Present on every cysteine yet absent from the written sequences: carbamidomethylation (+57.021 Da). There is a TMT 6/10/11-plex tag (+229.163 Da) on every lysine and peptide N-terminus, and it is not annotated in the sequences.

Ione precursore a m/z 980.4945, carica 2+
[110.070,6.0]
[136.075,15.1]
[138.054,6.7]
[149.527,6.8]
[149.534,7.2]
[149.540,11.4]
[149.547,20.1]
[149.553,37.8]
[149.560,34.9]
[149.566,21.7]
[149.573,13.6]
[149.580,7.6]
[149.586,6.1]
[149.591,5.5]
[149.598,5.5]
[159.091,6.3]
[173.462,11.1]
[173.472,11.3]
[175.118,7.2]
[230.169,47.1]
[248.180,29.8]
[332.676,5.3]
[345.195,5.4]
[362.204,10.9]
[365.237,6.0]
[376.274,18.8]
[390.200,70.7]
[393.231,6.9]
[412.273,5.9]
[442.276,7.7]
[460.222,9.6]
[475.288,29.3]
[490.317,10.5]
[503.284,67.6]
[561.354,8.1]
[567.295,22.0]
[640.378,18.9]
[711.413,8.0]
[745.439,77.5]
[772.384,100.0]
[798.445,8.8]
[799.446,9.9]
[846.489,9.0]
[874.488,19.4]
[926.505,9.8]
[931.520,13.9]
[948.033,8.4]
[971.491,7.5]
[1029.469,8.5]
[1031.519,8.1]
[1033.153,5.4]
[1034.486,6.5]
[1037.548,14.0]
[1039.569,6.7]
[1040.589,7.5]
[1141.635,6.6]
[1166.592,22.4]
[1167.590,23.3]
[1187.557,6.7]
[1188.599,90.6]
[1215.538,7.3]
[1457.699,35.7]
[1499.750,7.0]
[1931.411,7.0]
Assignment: CIPGDPCWPSANK, probability 0.99
Modifications: only the fixed ones; Explained intensity: 53%; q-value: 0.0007; Organism: Chaetomium thermophilum; Order not fixed by the main ion series: P3-D5, P6-C7, P9-S10
Interpreted peaks:
imm W	159.091
cleaved tag	230.169
a1	362.204
y1	376.274
b1	390.200
a2	475.288
y2	490.317
b2	503.284
y3	561.354
y5	745.439
b5	772.384
y6	931.520
prec-H2O²⁺	971.491
b7	1029.469
a8	1187.557
y8	1188.599
b8	1215.538
y11	1457.699

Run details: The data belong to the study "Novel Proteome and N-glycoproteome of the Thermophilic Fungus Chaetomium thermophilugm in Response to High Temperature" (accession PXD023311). Species: Thermochaetoides thermophila. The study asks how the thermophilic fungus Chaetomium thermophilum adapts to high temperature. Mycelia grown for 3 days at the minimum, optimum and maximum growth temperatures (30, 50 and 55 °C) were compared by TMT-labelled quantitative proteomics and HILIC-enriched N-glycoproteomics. Conditions of this sample: strain: CGMCC 3.17990; material: mycelium; medium: CCM medium; time: 3 days growth; temperature: 30, 50 and 55 °C mixed in one TMT set; fraction: 9. enzyme=trypsin. The peptide ions were fragmented by HCD; the mass spectrometer was Q Exactive Plus.